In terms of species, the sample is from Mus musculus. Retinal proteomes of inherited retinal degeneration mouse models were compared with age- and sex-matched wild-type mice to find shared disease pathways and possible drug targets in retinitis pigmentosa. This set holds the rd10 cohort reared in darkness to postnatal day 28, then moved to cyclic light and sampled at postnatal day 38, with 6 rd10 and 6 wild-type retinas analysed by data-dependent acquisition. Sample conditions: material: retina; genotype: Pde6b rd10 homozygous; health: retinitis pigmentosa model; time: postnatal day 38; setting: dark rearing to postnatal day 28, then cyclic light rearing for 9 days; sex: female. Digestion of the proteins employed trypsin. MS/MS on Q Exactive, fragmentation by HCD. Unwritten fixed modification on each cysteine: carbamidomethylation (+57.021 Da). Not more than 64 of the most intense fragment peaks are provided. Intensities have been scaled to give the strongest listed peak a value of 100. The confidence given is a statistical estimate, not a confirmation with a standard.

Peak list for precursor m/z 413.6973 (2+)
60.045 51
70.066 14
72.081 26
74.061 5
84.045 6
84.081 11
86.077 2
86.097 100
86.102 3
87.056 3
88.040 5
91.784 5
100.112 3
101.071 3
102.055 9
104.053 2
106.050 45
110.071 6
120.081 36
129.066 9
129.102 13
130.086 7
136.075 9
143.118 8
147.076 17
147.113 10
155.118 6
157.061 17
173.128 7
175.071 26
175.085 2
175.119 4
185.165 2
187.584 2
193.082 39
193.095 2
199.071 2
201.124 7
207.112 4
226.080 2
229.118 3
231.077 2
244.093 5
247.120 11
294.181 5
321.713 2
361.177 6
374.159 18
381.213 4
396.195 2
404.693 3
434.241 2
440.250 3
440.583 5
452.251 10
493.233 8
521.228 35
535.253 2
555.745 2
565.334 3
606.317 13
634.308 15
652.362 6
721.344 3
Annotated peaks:
- imm. S, 60.045
- imm. L/I, 86.097
- y1-H2O, 88.040
- y1, 106.050
- imm. F, 120.081
- int. LS-CO, 173.128
- y2-H2O, 175.071
- y2, 193.082
- int. LS, 201.124
- b6++, 361.177
- b3, 374.159
- p-H2O++, 404.693
- a4, 493.233
- b4, 521.228
- a5, 606.317
- b5, 634.308
- b6, 721.344
Putative IDs:
- RGCFLSS | medium
- RGCFISS | very low